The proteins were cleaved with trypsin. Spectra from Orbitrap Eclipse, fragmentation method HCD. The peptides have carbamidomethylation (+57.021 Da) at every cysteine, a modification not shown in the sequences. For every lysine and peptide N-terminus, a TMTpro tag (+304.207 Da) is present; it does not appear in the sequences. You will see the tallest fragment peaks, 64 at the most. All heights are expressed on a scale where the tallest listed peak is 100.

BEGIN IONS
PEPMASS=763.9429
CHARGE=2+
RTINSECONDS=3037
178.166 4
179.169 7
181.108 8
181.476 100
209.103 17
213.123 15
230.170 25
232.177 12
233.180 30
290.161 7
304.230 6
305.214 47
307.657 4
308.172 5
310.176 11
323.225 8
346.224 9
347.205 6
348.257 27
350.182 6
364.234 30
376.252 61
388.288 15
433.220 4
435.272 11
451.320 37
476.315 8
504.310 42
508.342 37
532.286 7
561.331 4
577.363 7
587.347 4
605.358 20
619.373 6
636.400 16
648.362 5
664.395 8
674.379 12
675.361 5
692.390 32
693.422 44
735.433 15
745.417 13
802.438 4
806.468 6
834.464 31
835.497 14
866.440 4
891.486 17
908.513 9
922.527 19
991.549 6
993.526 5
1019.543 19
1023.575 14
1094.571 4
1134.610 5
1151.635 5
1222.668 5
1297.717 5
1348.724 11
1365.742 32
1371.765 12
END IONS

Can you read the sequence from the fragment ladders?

The precursor is at m/z 763.9429, its charge is 2+, and its neutral mass is 1525.871 Da.

From the C-terminus, the y series, with water plus one proton (19.018) as its origin:
y1 451.320: +432.302 = K(+304.21)
y2 508.342: +57.022 = G
y3 636.400: +128.058 = Q
y4 693.422: +57.022 = G
y6 835.497: +142.075 = maybe A + A
y7 922.527: +87.030 = S
y8 1023.575: +101.048 = T
y9 1151.635: +128.060 = Q
Whole peptide (MH+) minus the last y ion: 375.24 = A with the terminal +304.21

b series read N-terminus first; origin at a proton (1.007):
b1 376.252: +375.245 = A with the terminal +304.21
b2 504.310: +128.058 = Q
b3 605.358: +101.048 = T
b4 692.390: +87.032 = S
b6 834.464: +142.074 = maybe A + A
b7 891.486: +57.022 = G
b8 1019.543: +128.057 = Q
Spacing between the final b ion and MH+ minus water: 489.32 = a gap, perhaps G + K(+304.21)

So far the sequence reads AQTS(142.074 Da)GQGK, with masses in place of the unread parts.

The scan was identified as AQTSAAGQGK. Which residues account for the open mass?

- AA: calculated 142.074, observed 142.074
The whole peptide comes to 1525.871 Da, against 1525.871 measured.

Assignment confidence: high, 99%
Peaks accounted for: 451.32 (y1), 508.34 (y2), 636.40 (y3), 693.42 (y4), 835.50 (y6), 922.53 (y7), 1023.58 (y8), 1151.64 (y9), 376.25 (b1), 504.31 (b2), 605.36 (b3), 692.39 (b4), 834.46 (b6), 891.49 (b7), 1019.54 (b8), 619.37 (y3-NH3), 1134.61 (y9-NH3), 587.35 (b3-H2O), 674.38 (b4-H2O), 675.36 (b4-NH3), 745.42 (b5-H2O), 348.26 (a1), 476.32 (a2), 577.36 (a3), 664.40 (a4), 806.47 (a6), 991.55 (a8), 305.21 (cleaved tag)